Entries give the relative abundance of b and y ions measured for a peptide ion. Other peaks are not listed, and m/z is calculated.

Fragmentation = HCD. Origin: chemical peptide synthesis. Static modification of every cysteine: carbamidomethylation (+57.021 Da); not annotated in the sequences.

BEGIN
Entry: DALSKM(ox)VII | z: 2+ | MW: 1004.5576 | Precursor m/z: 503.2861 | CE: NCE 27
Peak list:
(132.102 63) [y1]
(187.071 32) [b2]
(245.186 32) [y2]
(300.155 10) [b3]
(331.663 8) [b6++]
(381.197 13) [b7++]
(410.254 11) [y7++]
(515.282 11) [b5]
(619.385 12) [y5]
(662.318 25) [b6]
(706.417 46) [y6]
(761.386 100) [b7]
(819.501 11) [y7]
(874.470 32) [b8]
END

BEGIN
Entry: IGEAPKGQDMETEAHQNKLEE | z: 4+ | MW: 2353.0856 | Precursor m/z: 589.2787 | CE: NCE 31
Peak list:
(148.060 53) [y1]
(171.113 49) [b2]
(277.103 9) [y2]
(300.155 11) [b3]
(371.193 4) [b4]
(390.187 2) [y3]
(391.214 6) [b8++]
(449.225 11) [y7++]
(484.743 10) [y8++]
(518.282 3) [y4]
(549.265 7) [y9++]
(599.789 12) [y10++]
(612.944 6) [b17+++]
(629.623 6) [y16+++]
(632.325 4) [y5]
(655.643 4) [b18+++]
(661.974 50) [y17+++]
(664.310 6) [y11++]
(685.653 26) [y18+++]
(728.667 17) [y19+++]
(729.332 11) [b14++]
(729.830 6) [y12++]
(747.674 100) [y20+++]
(760.384 16) [y6]
(781.420 14) [b8]
(787.344 4) [y13++]
(879.884 11) [y15++]
(897.442 7) [y7]
(982.960 7) [b18++]
(992.457 7) [y17++]
END

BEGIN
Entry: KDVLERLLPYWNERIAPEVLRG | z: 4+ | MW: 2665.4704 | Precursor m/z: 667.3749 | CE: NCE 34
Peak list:
(232.140 1) [y2]
(244.129 7) [b2]
(335.698 5) [y6++]
(343.198 3) [b3]
(345.224 1) [y3]
(371.216 6) [y7++]
(427.758 6) [y8++]
(444.293 7) [y4]
(456.282 1) [b4]
(484.300 13) [b8++]
(505.809 7) [y9++]
(532.827 2) [b9++]
(567.302 11) [y14+++]
(570.330 2) [y10++]
(573.336 1) [y5]
(585.324 1) [b5]
(604.997 1) [y15+++]
(614.358 1) [b10++]
(627.352 7) [y11++]
(666.370 1) [b16+++]
(670.388 9) [y6]
(694.725 5) [y17+++]
(707.398 1) [b11++]
(720.391 15) [y12++]
(737.739 8) [y18+++]
(741.425 5) [y7]
(741.736 2) [b18+++]
(764.420 1) [b12++]
(775.434 22) [y19+++]
(801.923 11) [y13++]
(808.457 44) [y20+++]
(812.453 2) [b20+++]
(828.941 1) [b13++]
(846.799 100) [y21+++]
(850.449 55) [y14++]
(854.509 4) [y8]
(906.991 3) [y15++]
(963.533 3) [y16++]
(967.594 2) [b8]
(1112.100 1) [b18++]
END

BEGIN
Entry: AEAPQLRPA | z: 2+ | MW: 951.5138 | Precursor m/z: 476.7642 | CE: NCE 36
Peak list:
(187.108 12) [y2]
(201.087 78) [b2]
(272.124 6) [b3]
(292.679 1) [y5++]
(341.206 65) [y6++]
(343.209 10) [y3]
(376.724 1) [y7++]
(456.293 33) [y4]
(584.352 46) [y5]
(681.404 100) [y6]
(752.441 37) [y7]
(766.421 1) [b7]
(863.473 2) [b8]
(881.484 2) [y8]
END